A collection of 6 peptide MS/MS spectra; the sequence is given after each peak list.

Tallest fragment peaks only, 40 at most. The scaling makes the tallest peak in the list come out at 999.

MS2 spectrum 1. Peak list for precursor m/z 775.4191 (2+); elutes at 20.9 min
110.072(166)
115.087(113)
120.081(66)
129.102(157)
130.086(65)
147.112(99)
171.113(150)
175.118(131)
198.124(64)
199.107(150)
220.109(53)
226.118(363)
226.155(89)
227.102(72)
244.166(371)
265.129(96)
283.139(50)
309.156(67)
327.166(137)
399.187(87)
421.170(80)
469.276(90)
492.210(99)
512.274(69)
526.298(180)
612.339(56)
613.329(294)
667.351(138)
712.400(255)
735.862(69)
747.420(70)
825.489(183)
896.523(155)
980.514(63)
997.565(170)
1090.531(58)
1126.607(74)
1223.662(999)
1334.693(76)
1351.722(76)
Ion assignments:
y1 +K 147.11
y2 +P 244.17
y4 +PQ 469.28
y5 +G 526.30
y6 +S 613.33
y7 +V 712.40
y8 +I 825.49
y9 +A 896.52
y10 +T 997.57
y11 +E 1126.61
y12 +P 1223.66
y12++ 612.34
y13 +Q 1351.72
b2 +TP 199.11
b3 +Q 327.17
y1-H2O 129.10
y1-NH3 130.09
y2-H2O 226.16
y13-NH3 1334.69
y13-H2O++ 667.35
b3-H2O 309.16
a2 171.11
internal PQ-CO 198.12
internal PQ 226.12
internal PE 227.10
internal GPQ 283.14
internal PETA 399.19
internal PETAI 512.27
Peptide call: TPQPETAIVSGPQPK, very high, 99%

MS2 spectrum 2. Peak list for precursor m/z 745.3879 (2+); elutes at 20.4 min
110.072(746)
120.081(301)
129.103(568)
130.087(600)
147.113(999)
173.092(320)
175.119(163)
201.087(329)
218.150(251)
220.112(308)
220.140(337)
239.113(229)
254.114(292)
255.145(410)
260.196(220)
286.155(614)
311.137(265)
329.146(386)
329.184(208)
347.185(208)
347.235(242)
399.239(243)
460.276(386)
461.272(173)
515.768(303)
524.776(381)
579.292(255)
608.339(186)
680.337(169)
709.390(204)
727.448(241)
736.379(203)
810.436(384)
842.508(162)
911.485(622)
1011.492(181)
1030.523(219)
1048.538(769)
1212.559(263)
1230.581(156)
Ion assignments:
y1 +K 147.11
y2 +I 260.20
y4 +NS 461.27
y5 +F 608.34
y6 +T 709.39
y7 +T 810.44
y8 +T 911.49
y9 +H 1048.54
y9++ 524.78
b2 +EA 201.09
b4 +AG 329.15
b6 +IH 579.29
b7 +T 680.34
b12 1230.58
y1-H2O 129.10
y1-NH3 130.09
y9-H2O++ 515.77
b3-H2O 254.11
b4-H2O 311.14
b10-H2O 1011.49
b12-H2O 1212.56
a2 173.09
prec-H2O++ 736.38
internal HT 239.11
immonium H 110.07
immonium F 120.08
Peptide call: EAAGIHTTTFNSIK, very high, 99%

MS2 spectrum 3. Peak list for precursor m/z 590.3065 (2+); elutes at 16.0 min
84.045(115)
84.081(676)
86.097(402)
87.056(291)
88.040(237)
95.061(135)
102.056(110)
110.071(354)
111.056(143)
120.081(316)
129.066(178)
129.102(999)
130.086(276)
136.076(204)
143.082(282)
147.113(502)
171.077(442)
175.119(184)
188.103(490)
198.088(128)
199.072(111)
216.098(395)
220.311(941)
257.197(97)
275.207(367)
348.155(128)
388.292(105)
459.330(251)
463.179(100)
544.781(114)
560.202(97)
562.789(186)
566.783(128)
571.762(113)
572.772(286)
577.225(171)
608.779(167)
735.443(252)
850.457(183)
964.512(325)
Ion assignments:
y1 +K 147.11
y2 +K 275.21
y3 +I 388.29
y4 +A 459.33
y6 +FE 735.44
y7 +D 850.46
y8 +N 964.51
b2 +NT 216.10
y1-H2O 129.10
y1-NH3 130.09
y2-H2O 257.20
b2-H2O 198.09
b2-NH3 199.07
a1 87.06
a2 188.10
internal FEA 348.16
internal DFEA 463.18
immonium E-H2O 84.05
immonium K-NH3 84.08
immonium L/I 86.10
immonium D 88.04
immonium E 102.06
immonium F 120.08
Peptide call: NTNDFEAIKK, very high, 99%

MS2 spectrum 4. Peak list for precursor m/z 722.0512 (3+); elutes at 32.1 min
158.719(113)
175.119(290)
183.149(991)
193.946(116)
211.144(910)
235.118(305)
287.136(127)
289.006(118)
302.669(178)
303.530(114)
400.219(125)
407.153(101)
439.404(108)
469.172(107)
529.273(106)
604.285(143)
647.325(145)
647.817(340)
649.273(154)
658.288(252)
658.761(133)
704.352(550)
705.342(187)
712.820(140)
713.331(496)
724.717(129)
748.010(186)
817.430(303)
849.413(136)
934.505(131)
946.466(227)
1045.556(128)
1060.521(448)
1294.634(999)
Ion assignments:
y1 +R 175.12
y5 647.33
y6 +G 704.35
y7 +I 817.43
y8 +E 946.47
y9 +N 1060.52
y11 +PH 1294.63
y11++ 647.82
b2 +IP 211.14
a2 183.15
internal PH 235.12
internal SAAG 287.14
Peptide call: IPLFSAAGLPHNEIGAQIC(cam)R, high, 90%

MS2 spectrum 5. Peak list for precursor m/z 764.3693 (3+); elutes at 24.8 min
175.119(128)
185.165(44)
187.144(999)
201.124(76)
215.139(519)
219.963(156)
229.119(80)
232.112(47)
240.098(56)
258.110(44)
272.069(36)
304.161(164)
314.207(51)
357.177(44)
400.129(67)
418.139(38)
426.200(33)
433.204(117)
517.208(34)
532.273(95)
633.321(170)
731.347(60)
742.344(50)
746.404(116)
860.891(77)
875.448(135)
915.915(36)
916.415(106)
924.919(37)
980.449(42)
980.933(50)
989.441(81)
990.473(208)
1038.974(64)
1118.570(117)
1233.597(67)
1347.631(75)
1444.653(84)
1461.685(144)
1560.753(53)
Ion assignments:
y1 +R 175.12
y2 +E 304.16
y3 +E 433.20
y4 +V 532.27
y5 +T 633.32
y6 +L 746.40
y7 +E 875.45
y8 +D 990.47
y9 +K 1118.57
y10 +D 1233.60
y11 +N 1347.63
y12 +N 1461.69
y13 +V 1560.75
y14++ +C(cam) 860.89
y15++ +Q 924.92
y16++ +E 989.44
y17++ +V 1038.97
b2 +TL 215.14
b3 +V 314.21
y12-NH3 1444.65
y15-H2O++ 915.92
y15-NH3++ 916.42
y16-H2O++ 980.45
y16-NH3++ 980.93
a2 187.14
internal TV 201.12
internal VE 229.12
internal EQ-H2O 240.10
internal EQ 258.11
internal VEQ 357.18
internal EQC(cam)-H2O 400.13
internal EQC(cam) 418.14
internal VEQC(cam) 517.21
Peptide call: TLVEQC(cam)VNNDKDELTVEER, very high, 99%

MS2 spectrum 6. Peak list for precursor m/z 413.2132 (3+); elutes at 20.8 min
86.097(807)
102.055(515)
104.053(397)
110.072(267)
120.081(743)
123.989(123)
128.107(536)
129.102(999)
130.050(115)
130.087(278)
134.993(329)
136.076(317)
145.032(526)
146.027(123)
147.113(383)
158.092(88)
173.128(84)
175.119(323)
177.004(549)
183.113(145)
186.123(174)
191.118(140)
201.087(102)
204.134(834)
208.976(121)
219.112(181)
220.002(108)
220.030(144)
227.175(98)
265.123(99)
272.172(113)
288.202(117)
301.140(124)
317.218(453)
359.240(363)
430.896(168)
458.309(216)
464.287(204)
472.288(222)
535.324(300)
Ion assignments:
y1 +K 147.11
y2 +G 204.13
y3 +L 317.22
y4 +F 464.29
y5 +A 535.32
y1-H2O 129.10
y1-NH3 130.09
y2-H2O 186.12
immonium L/I 86.10
immonium E 102.06
immonium M 104.05
immonium F 120.08
Peptide call: MKENAEAFLGK, very high, 99%

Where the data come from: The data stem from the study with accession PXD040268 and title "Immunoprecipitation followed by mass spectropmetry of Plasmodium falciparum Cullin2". The sample was sourced from Plasmodium falciparum 3D7. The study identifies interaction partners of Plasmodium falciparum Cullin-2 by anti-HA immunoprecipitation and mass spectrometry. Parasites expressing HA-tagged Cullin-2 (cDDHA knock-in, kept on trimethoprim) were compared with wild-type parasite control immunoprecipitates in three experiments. Conditions of this sample: material: asexual blood-stage parasites (saponin-isolated); extract: anti-HA immunoprecipitate. The digesting enzyme was trypsin. Run on Q Exactive HF, fragmented with HCD.